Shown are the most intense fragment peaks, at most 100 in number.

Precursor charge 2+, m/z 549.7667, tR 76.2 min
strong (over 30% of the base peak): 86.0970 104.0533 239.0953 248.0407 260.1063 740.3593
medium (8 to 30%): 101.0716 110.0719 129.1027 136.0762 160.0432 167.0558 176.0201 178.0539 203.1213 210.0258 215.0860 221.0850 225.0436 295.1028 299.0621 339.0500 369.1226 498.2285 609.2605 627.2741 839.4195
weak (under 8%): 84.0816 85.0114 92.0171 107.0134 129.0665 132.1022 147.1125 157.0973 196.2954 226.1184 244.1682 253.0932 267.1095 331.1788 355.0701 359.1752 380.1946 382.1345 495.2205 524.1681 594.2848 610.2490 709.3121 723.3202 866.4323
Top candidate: GAMVIEHDNL
Confidence: almost certain, 99%
Other contenders: none found
Molecular formula: C46H75N13O16S
Calculated monoisotopic mass: 1097.5175 Da
Intensity explained: 47%
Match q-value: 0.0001
Precursor neutral mass: 1097.519 Da
Stretches of unproven order: G1-A2, H7-N9
Identified fragments: 86.0970: immonium L/I | 101.0716: a2 | 104.0533: immonium M | 110.0719: immonium H | 129.0665: b2 | 132.1022: y1 | 253.0932: internal HD | 260.1063: b3 | 267.1095: internal EH | 331.1788: a4 | 359.1752: b4 | 380.1946: internal IEH | 382.1345: internal EHD | 495.2205: internal IEHD | 498.2285: y4 | 609.2605: y5-H2O | 610.2490: y5-NH3 | 627.2741: y5 | 740.3593: y6 | 839.4195: y7

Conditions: This sample is of Arabidopsis thaliana origin. Conditions of this sample: strain: Col-0; material: flower buds. The protease used was trypsin. Spectra from Q Exactive.